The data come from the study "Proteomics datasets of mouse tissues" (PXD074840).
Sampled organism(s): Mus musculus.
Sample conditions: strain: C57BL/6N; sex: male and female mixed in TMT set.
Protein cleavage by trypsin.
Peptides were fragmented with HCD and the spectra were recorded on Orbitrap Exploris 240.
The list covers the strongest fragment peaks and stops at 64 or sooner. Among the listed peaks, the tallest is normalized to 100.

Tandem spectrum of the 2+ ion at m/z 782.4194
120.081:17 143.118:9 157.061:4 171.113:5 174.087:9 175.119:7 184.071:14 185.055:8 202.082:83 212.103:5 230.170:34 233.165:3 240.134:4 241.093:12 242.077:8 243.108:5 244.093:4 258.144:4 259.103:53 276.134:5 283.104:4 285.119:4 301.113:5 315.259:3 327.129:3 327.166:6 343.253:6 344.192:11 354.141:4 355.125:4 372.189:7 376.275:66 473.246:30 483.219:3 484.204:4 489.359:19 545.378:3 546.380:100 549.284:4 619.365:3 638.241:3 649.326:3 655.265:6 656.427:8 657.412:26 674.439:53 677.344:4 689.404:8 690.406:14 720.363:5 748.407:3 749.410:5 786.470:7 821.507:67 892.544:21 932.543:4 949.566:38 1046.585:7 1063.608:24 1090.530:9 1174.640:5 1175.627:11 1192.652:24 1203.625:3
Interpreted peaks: 546.380 is y3; 202.082 is b2; 821.507 is y5; 376.275 is y1; 674.439 is y4; 259.103 is b3; 949.566 is y7; 230.170 is cleaved tag; 657.412 is y4-NH3; 1192.652 is y9; 1063.608 is y8; 892.544 is y6; 489.359 is y2; 120.081 is immonium F; 184.071 is b2-H2O; 241.093 is b3-H2O; 344.192 is a4; 1175.627 is y9-NH3; 174.087 is a2; 143.118 is int. GI-CO; 185.055 is b2-NH3; 656.427 is y4-H2O; 242.077 is b3-NH3; 372.189 is b4; 1046.585 is y8-NH3; 655.265 is b7-NH3; 301.113 is int. ENG; 171.113 is int. GI; 243.108 is int. NGA; 276.134 is int. FQ; 1174.640 is y9-H2O; 258.144 is int. SGI; 283.104 is int. ENG-H2O; 244.093 is int. EN; 932.543 is y7-NH3; 484.204 is b5-NH3; 240.134 is int. SGI-H2O; 483.219 is b5-H2O
Sequences that fit:
* NSGIENGAFQGLK(+229.16) [near certain]
Molecular formula: C65[13C]4H111N18[15N]O22 | Bond coverage: 11 of 12 | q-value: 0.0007 | From protein: Decorin (Dcn, P28654) | Location: 183-195 | Species: Mus musculus | Residues whose order the peaks leave open: N1-S2